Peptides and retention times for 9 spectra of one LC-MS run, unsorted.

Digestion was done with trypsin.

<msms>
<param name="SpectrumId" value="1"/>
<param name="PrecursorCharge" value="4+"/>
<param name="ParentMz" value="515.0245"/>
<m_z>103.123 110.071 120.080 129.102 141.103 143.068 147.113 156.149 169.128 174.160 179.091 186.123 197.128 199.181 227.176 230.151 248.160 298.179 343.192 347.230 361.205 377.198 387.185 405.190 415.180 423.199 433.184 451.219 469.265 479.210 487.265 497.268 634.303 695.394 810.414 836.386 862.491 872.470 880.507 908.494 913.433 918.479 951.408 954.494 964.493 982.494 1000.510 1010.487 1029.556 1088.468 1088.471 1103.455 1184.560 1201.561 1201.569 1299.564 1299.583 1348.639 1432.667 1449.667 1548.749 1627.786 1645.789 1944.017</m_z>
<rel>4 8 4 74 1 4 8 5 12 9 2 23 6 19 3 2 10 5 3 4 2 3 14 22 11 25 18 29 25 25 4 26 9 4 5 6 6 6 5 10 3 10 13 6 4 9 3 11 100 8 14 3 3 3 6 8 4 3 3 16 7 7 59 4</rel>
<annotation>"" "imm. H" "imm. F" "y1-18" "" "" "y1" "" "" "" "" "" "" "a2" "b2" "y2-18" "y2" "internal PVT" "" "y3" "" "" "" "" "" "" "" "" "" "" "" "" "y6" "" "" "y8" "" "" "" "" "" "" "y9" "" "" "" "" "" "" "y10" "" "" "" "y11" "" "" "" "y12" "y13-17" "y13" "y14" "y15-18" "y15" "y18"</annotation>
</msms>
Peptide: LLGKPVTFLHDCVGDDVTK (prob. 0.99)
RT (min): 39.3

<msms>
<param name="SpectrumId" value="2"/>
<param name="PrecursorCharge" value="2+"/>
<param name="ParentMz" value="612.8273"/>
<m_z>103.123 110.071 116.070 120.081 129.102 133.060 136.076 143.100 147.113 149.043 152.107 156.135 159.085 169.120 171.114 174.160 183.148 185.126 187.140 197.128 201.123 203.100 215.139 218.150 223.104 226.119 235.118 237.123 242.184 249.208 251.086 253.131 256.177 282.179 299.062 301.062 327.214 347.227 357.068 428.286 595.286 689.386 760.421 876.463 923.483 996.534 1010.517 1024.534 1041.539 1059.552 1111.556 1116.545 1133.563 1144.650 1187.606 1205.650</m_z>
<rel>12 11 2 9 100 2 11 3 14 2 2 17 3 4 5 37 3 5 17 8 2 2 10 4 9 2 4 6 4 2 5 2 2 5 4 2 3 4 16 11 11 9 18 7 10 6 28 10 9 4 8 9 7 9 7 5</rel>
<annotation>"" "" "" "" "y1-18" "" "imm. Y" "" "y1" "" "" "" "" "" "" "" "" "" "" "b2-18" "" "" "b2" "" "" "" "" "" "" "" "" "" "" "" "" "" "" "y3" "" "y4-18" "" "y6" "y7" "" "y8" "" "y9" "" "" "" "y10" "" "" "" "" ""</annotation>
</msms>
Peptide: LTSYAQDVLSK (prob. 0.99)
RT (min): 24.4

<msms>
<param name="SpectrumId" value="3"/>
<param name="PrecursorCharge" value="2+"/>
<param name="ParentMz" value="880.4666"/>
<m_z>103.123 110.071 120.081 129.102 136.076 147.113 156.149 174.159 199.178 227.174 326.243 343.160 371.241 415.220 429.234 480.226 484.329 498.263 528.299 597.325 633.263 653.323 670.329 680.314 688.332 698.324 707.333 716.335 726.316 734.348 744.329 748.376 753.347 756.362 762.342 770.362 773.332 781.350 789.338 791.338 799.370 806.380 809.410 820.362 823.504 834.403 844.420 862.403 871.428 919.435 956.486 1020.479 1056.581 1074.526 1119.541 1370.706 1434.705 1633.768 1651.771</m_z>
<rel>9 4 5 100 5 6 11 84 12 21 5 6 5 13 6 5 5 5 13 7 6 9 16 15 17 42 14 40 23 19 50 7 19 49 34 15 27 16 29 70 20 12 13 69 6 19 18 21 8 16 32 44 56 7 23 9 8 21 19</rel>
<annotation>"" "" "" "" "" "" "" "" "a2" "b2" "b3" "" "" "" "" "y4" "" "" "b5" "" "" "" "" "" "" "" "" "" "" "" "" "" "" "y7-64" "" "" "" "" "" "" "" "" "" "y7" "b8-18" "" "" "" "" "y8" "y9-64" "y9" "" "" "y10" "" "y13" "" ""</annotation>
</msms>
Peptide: ILVSDLVTVPQDSAM(+15.99)R (prob. 0.99)
RT (min): 46.5

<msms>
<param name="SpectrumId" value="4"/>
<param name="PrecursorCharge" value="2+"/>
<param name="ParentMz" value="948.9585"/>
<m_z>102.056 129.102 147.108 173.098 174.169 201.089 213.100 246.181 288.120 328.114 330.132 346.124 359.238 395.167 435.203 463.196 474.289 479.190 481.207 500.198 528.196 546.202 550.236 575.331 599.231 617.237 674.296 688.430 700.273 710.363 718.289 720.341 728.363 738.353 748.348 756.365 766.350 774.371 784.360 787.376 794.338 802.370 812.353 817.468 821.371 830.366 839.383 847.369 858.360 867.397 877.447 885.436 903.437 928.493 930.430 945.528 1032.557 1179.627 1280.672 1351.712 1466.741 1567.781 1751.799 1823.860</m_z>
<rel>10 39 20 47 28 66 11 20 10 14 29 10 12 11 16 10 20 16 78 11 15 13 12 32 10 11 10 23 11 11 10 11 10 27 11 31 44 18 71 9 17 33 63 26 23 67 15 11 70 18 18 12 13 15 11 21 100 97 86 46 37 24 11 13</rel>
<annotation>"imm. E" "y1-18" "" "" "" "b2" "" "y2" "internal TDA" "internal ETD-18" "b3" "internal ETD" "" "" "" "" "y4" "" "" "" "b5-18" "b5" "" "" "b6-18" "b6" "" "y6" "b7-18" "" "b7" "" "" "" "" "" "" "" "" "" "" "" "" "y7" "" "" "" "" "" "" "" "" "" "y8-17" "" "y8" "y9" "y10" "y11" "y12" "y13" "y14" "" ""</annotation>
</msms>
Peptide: AEETDATFSQELTDIVK (prob. 0.99)
RT (min): 54.5

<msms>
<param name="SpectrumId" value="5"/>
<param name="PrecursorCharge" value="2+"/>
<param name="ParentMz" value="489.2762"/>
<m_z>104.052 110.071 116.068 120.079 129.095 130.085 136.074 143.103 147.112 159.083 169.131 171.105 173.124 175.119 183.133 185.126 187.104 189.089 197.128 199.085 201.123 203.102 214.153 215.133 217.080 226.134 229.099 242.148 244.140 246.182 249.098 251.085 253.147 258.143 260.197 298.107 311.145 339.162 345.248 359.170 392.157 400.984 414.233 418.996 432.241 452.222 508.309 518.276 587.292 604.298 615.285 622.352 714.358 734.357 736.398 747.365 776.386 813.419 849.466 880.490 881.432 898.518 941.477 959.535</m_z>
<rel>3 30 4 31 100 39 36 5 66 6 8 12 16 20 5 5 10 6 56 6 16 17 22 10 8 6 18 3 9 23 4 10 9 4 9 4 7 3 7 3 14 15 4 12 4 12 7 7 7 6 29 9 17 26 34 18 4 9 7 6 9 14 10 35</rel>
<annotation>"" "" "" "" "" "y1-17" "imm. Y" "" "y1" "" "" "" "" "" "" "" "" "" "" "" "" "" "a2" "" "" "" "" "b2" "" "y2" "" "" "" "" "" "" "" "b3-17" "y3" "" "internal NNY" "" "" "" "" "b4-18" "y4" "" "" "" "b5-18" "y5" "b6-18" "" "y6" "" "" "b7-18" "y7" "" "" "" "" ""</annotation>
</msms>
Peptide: QINNYVVK (prob. 0.99)
RT (min): 8.1

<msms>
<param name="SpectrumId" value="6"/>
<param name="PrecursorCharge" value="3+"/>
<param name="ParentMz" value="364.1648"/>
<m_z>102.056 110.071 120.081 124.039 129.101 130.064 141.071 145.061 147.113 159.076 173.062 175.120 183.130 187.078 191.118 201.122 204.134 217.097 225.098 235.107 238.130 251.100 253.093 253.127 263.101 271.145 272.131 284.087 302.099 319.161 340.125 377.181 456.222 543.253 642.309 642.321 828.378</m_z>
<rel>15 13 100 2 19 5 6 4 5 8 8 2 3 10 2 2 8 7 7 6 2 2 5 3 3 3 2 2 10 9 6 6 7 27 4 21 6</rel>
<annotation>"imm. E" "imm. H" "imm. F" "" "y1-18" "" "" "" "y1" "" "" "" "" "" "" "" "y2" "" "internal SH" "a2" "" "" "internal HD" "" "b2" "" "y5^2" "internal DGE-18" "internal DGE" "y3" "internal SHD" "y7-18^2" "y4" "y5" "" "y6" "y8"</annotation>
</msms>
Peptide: FDGEVSHDGK (prob. 0.99)
RT (min): 4.4

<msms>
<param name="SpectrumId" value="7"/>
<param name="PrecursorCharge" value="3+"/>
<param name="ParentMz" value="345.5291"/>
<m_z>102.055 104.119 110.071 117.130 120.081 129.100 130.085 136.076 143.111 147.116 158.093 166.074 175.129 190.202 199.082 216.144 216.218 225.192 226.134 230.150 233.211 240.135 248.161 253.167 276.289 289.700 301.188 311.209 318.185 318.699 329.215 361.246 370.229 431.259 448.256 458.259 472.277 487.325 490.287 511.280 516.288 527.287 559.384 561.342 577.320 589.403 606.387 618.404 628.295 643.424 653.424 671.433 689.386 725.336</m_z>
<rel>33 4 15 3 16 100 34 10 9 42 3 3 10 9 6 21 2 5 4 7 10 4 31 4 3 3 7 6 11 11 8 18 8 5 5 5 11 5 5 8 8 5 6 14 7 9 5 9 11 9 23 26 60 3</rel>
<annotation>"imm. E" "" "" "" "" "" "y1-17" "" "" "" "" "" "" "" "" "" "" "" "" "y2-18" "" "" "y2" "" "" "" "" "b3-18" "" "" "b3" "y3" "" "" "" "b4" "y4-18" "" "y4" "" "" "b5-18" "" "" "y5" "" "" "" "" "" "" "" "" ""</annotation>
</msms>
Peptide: SKIESELTK (prob. 0.99)
RT (min): 6.0

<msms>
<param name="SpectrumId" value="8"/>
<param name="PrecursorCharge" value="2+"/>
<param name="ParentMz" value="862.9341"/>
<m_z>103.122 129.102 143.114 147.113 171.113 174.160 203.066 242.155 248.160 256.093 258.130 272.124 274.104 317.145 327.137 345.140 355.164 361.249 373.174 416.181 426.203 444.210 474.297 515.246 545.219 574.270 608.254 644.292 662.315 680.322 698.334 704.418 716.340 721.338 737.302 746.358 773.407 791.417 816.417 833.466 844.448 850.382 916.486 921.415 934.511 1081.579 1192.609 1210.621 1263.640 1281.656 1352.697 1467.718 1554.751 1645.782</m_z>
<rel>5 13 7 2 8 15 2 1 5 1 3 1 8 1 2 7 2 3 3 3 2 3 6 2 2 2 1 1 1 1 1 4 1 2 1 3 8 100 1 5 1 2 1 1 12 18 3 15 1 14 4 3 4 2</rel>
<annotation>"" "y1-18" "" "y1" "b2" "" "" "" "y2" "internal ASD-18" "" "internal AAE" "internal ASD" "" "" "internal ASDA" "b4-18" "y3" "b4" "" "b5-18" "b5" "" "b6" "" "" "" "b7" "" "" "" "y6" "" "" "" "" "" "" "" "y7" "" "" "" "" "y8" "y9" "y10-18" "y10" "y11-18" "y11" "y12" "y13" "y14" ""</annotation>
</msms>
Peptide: VASDAAEFTETELITK (prob. 0.99)
RT (min): 39.3

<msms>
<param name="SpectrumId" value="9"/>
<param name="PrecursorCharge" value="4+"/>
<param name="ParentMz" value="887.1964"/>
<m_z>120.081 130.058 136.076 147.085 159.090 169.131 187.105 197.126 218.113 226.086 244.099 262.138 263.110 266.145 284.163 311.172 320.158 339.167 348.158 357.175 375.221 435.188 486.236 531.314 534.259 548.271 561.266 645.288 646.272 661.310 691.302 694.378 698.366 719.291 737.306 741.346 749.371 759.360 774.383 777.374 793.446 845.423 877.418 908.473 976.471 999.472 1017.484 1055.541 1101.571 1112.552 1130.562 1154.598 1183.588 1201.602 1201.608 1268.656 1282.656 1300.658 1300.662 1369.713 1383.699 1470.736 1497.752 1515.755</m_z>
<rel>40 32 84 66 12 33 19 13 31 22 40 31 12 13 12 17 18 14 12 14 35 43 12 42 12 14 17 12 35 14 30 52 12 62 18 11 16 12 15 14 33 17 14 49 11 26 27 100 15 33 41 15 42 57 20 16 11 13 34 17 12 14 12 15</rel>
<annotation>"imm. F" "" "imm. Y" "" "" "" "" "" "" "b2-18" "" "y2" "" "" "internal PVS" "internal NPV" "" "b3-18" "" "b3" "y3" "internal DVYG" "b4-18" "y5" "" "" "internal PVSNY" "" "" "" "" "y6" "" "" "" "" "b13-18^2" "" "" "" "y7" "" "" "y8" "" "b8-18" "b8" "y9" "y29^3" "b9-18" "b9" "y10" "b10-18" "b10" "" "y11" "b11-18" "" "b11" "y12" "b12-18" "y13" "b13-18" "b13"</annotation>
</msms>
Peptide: ENLFFTHQLAVTNPVSNYTTNVFDVYGVIDK (prob. 0.99)
RT (min): 77.8